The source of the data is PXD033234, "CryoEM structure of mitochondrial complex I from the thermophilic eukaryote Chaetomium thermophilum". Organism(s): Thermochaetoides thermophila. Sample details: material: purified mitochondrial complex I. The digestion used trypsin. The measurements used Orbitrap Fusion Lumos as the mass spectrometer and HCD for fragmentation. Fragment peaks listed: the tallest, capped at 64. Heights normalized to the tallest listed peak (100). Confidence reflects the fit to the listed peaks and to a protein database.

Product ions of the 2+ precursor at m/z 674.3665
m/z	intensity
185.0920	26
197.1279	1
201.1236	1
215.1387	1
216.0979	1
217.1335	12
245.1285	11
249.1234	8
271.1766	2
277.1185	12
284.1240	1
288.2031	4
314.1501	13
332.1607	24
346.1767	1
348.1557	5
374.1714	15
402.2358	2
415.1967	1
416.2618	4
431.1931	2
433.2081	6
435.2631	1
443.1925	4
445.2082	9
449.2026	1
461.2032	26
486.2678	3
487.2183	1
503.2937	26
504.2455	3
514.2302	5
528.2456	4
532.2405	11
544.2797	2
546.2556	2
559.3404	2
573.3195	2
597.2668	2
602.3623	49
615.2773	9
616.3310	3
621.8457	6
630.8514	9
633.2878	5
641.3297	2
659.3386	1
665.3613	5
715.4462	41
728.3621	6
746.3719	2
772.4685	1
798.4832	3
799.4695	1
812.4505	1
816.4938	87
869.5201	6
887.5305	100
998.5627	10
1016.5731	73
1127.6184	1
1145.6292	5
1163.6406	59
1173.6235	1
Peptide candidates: {"SPFEATIVSQLR": "very high"}
Formula: C60H98N16O19
Theoretical neutral mass: 1346.7194 Da
Matched intensity: 96%
Bonds covered: 11 of 11
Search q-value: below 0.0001
Protein: Glutamyl-tRNA(Gln) amidotransferase subunit A, mitochondrial (CTHT_0013200, G0S1D4)
Residues: 56-67
Species: Chaetomium thermophilum
Measured neutral mass: 1346.718 Da
Annotated peaks:
b2: 185.09
int TI-H2O: 197.13
int TI: 215.14
int SQ: 216.10
int PF-CO: 217.13
int PF: 245.13
int FE-CO: 249.12
y2-NH3: 271.18
int FE: 277.12
y2: 288.20
b3-H2O: 314.15
b3: 332.16
int FEA: 348.16
int PFE: 374.17
y3: 416.26
a4: 433.21
y8-H2O++: 435.26
b4-H2O: 443.19
int PFEA: 445.21
int FEAT: 449.20
b4: 461.20
y4-NH3: 486.27
y4: 503.29
a5: 504.25
b5-H2O: 514.23
b5: 532.24
int PFEAT: 546.26
y10-H2O++: 573.32
y5: 602.36
b6-H2O: 615.28
y11-H2O++: 621.85
y11++: 630.85
b6: 633.29
int PFEATI: 659.34
parent-H2O++: 665.36
y6: 715.45
b7-H2O: 728.36
b7: 746.37
y7-H2O: 798.48
y7-NH3: 799.47
y7: 816.49
y8-H2O: 869.52
y8: 887.53
y9-H2O: 998.56
y9: 1016.57
y10-H2O: 1145.63
y10: 1163.64
b11: 1173.62